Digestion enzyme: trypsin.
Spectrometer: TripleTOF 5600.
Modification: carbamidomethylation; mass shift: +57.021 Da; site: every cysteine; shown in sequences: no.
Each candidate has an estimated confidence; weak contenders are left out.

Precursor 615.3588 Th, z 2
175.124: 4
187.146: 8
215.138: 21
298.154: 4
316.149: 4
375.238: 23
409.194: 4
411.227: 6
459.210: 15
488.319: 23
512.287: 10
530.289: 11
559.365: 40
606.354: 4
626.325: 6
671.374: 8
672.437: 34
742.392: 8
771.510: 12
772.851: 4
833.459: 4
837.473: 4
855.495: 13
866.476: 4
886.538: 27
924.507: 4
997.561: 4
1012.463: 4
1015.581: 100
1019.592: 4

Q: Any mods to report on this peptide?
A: Negative.

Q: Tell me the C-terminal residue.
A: Arginine, i.e. R.

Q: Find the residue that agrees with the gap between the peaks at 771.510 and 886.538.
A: A difference of 115.028 is observed; it matches aspartate (D), residue mass 115.027.

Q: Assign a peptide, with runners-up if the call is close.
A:
1. TLEDVLALSLR (99%)

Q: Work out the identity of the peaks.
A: 187.15 = a2; 215.14 = b2; 375.24 = y3; 459.21 = b4; 488.32 = y4; 559.37 = y5; 606.35 = precursor-18^2; 671.37 = b6; 672.44 = y6; 742.39 = b7; 771.51 = y7; 837.47 = b8-18; 855.50 = b8; 886.54 = y8; 924.51 = b9-18; 997.56 = y9-18; 1015.58 = y9

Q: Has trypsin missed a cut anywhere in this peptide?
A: None present.